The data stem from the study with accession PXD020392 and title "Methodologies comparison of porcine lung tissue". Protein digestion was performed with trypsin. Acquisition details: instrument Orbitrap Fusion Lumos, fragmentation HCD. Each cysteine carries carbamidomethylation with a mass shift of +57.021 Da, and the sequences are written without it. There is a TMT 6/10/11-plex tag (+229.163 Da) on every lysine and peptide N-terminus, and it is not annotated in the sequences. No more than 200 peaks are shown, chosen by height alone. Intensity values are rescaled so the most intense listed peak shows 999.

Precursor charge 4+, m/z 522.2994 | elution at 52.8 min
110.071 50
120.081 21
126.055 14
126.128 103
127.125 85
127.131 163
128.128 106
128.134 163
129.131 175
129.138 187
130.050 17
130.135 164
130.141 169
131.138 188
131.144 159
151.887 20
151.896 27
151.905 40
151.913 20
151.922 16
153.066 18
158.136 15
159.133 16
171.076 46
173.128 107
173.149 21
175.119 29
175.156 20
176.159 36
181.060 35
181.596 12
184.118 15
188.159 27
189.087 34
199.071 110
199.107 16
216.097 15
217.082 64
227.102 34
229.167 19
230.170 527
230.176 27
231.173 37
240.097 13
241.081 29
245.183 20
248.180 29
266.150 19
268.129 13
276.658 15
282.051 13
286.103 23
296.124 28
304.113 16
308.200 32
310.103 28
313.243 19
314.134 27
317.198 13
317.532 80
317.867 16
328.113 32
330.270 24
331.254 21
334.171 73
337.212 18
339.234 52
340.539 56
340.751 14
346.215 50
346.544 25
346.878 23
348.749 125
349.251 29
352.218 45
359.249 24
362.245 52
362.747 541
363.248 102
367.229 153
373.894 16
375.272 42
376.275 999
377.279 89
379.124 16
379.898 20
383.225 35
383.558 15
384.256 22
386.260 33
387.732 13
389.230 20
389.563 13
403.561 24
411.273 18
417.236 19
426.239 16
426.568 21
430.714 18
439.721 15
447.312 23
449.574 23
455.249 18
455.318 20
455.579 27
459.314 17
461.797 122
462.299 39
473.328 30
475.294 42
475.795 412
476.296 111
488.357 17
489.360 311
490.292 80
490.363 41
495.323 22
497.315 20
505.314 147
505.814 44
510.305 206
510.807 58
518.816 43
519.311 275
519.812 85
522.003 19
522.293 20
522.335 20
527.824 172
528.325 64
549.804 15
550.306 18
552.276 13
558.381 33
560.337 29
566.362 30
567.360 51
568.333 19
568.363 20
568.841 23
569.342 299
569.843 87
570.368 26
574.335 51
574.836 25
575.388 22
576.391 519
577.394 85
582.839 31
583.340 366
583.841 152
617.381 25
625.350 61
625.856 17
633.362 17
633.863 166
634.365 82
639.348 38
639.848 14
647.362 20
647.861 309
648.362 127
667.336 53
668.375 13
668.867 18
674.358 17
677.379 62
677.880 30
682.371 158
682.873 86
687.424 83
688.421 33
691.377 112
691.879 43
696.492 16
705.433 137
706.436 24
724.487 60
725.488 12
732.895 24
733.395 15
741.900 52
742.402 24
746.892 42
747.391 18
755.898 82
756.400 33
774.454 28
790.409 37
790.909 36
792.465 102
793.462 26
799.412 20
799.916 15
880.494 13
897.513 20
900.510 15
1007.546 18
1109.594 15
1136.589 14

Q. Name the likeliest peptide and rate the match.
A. {"HKPESQESESLK": "99%"}

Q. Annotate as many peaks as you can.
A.
110.071,immonium H
126.128,reporter ion
127.125,reporter ion
127.131,reporter ion
128.128,reporter ion
128.134,reporter ion
129.131,reporter ion
129.138,reporter ion
130.135,reporter ion
130.141,reporter ion
131.138,reporter ion
131.144,reporter ion
184.118,b_1 2+
189.087,ES-CO internal
199.071,ES-H2O internal
199.107,PE-CO internal
216.097,SQ internal
217.082,ES internal
227.102,PE internal
230.170,intact tag
231.173,intact tag 13C
245.183,y_2 2+
286.103,SES-H2O internal
296.124,PES-H2O internal
304.113,SES internal
314.134,PES internal
317.532,b_4 3+
317.867,b_4 3+ 13C
339.234,a_1
346.544,b_5 3+
346.878,b_5 3+ 13C
359.249,y_1-NH3
362.747,b_2 2+
363.248,b_2 2+ 13C
367.229,b_1
376.275,y_1
377.279,y_1 13C
387.732,y_5-H2O 2+
389.230,b_6 3+
389.563,b_6 3+ 13C
411.273,b_3 2+
455.318,KP internal
475.795,b_4 2+
476.296,b_4 2+ 13C
489.360,y_2
490.363,y_2 13C
510.305,b_5-H2O 2+
510.807,b_5-H2O 2+ 13C
519.311,b_5 2+
519.812,b_5 2+ 13C
558.381,y_3-H2O
574.335,b_6-H2O 2+
574.836,b_6-H2O 2+ 13C
576.391,y_3
577.394,y_3 13C
583.340,b_6 2+
583.841,b_6 2+ 13C
639.348,b_7-NH3 2+
639.848,b_7-NH3 2+ 13C
647.861,b_7 2+
648.362,b_7 2+ 13C
682.371,b_8-H2O 2+
682.873,b_8-H2O 2+ 13C
687.424,y_4-H2O
688.421,y_4-H2O 13C
691.377,b_8 2+
691.879,b_8 2+ 13C
696.492,a_2
705.433,y_4
706.436,y_4 13C
724.487,b_2
725.488,b_2 13C
746.892,b_9-H2O 2+
747.391,b_9-H2O 2+ 13C
755.898,b_9 2+
756.400,b_9 2+ 13C
774.454,y_5-H2O
790.409,b_10-H2O 2+
790.909,b_10-H2O 2+ 13C
792.465,y_5
793.462,y_5 13C
799.412,b_10 2+
799.916,b_10 2+ 13C
1136.589,y_8

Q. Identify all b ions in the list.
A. b1, b2, b3, b4, b5, b6, b7, b8, b9 and b10.

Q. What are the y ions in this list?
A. y1, y2, y3, y4, y5 and y8.

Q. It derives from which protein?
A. Monocarboxylate transporter 2 (SLC16A7, F1SKD6), residues 446 to 457.